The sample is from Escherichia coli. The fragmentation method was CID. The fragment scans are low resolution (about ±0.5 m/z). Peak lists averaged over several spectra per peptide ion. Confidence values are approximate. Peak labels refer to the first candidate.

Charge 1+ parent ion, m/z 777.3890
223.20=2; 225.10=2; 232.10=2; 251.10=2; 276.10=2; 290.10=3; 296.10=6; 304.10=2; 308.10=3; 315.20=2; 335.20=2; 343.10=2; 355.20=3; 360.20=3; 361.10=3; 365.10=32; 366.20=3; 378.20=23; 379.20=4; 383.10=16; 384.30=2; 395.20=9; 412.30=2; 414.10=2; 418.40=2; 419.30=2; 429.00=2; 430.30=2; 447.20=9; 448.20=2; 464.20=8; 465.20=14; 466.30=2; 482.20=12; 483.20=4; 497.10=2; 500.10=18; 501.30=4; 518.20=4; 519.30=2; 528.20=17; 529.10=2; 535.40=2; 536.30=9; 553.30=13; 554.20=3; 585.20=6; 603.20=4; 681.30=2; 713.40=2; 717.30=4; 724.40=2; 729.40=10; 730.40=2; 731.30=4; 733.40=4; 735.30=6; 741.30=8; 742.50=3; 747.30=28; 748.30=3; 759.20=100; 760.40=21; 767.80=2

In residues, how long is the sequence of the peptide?
Number of residues: 7.

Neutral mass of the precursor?
The m/z less the proton mass (1.00728), all multiplied by 1, is 776.382 Da.

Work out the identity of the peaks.
b4-H2O (365.10), b4-H2O M+1 (366.20), y3-NH3 (378.20), y3-NH3 M+1 (379.20), b4 (383.10), b4 M+1 (384.30), y3 (395.20), y4-NH3 (465.20), y4-NH3 M+1 (466.30), y4 (482.20), y4 M+1 (483.20), b5-H2O (528.20), b5-H2O M+1 (529.10), y5 (553.30), y5 M+1 (554.20), parent-H2O (759.20)

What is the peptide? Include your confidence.
Q(pyro)IASYGR - secure, 99%